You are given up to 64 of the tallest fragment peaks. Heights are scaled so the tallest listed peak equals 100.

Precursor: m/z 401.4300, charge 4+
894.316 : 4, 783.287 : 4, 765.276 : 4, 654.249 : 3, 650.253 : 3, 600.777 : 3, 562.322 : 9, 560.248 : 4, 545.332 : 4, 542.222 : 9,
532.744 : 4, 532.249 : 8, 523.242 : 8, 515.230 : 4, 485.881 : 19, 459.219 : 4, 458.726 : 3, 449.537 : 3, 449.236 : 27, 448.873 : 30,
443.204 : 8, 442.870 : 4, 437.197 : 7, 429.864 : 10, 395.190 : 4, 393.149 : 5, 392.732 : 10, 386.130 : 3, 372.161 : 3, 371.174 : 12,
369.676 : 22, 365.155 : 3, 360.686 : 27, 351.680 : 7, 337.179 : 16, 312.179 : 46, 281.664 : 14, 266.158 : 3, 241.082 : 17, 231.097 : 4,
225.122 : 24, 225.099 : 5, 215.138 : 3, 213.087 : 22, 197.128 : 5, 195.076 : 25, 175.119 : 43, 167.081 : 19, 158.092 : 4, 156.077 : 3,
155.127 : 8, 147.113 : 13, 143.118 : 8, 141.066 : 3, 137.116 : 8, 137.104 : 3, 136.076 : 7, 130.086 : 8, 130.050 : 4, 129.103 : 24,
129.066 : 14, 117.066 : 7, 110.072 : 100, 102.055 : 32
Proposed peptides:
1. EEGSHEQDELHHR (very high, 99%)
PTMs: none | Elemental formula: C64H95N23O26 | Matched intensity: 53% | Source protein: S-adenosyl-L-methionine-dependent tRNA 4-demethylwyosine synthase TYW1 (TYW1, Q9NV66) | Protein's organism: Homo sapiens | Neutral mass: 1601.691 Da | Residues whose order the peaks leave open: E6-E9
Fragment assignments: y1 175.12 | y2 312.18 | y3 449.24 | y3^2+ 225.12 | y4 562.32 | y4^2+ 281.66 | y8^2+ 532.25 | y9^2+ 600.78 | y10^3+ 429.86 | y11^3+ 448.87 | y1-NH3 158.09 | y5-H2O^2+ 337.18 | y6-NH3^2+ 395.19 | y7-H2O^2+ 458.73 | y7-NH3^2+ 459.22 | y8-H2O^2+ 523.24 | b2-H2O 241.08 | b8-H2O 894.32 | a1 102.06 | a2 231.10 | internal SH 225.10 | imm(H) 110.07

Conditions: The sample originates from Homo sapiens. Experimental condition: material: formalin-fixed paraffin-embedded tumor tissue; clinical group: diffuse large B-cell lymphoma; mixed: patient tumor and super-SILAC cell line standard; extract: tryptic peptides, strong anion exchange fractionation. The digestion used trypsin. The method of fragmentation was HCD.